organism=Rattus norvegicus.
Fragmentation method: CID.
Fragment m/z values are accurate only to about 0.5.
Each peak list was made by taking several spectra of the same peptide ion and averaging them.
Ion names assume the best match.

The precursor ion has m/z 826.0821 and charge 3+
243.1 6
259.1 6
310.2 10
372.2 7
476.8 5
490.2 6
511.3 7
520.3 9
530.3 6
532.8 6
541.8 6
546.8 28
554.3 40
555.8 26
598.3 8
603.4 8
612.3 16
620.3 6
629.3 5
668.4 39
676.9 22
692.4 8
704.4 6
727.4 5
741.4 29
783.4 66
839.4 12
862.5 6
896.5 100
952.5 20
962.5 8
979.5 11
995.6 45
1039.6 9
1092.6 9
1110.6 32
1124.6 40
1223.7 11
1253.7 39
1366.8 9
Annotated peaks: 310.2 -> y2+, 554.3 -> y4+, 668.4 -> y5+, 783.4 -> y6+, 896.5 -> y7+, 995.6 -> y8+, 1124.6 -> y9+, 1253.7 -> y10+, 1366.8 -> y11+, 692.4 -> b6+, 839.4 -> b7+, 952.5 -> b8+, 476.8 -> b8++, 1039.6 -> b9+, 520.3 -> b9++, 1110.6 -> b10+, 555.8 -> b10++, 1223.7 -> b11+, 612.3 -> b11++, 676.9 -> b12++, 741.4 -> b13++, 1092.6 -> b10-H2O+, 546.8 -> b10-H2O++, 603.4 -> b11-H2O++
Leading candidate: TM(ox)SKLDFLSALEEVIDNPFYK, near certain
PTMs: oxidation on M2; Molecular formula: C113H174N24O36S; Matched intensity: 85%; From protein: UDP-glucuronosyltransferase 2B2 (Ugt2b, P08541); Location: 420-440; Taxon: Rattus norvegicus; Stretches of unproven order: T1-D6, P18-F19, Y20-K21